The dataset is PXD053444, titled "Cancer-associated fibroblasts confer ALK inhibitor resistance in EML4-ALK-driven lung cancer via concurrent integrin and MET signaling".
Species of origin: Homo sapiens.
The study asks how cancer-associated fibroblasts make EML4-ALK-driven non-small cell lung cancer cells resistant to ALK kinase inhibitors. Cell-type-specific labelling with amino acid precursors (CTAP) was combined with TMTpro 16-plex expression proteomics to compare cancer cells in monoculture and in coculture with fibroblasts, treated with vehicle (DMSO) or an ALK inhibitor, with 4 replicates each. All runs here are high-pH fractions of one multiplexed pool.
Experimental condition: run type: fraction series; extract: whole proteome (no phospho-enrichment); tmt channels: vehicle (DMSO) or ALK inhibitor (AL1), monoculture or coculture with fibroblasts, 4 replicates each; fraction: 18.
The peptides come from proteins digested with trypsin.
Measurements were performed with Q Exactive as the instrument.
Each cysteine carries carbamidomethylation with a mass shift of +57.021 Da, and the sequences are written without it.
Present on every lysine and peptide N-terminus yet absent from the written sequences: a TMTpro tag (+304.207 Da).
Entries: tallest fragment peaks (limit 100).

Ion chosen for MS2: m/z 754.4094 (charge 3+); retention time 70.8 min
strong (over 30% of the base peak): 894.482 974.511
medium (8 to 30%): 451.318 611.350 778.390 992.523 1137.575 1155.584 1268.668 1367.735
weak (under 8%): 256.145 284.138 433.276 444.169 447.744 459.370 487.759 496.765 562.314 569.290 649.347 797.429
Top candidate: QESEITYLVPWCK
P(correct): 99%
Elemental formula: C91[13C]14H163N19[15N]4O29S
Share of listed intensity explained: 97%
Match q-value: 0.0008
Protein match: Protein NipSnap homolog 3A (NIPSNAP3A, Q9UFN0)
Interpreted peaks: y1 = 451.318, y2 = 611.350, y3 = 797.429, y4 = 894.482, y4++ = 447.744, b1 = 433.276, b2 = 562.314, b3 = 649.347, b4 = 778.390, b6 = 992.523, b7 = 1155.584, b8 = 1268.668, b9 = 1367.735, b6-H2O = 974.511, b7-H2O = 1137.575, int PW-CO = 256.145, int PW = 284.138, int PWC = 444.169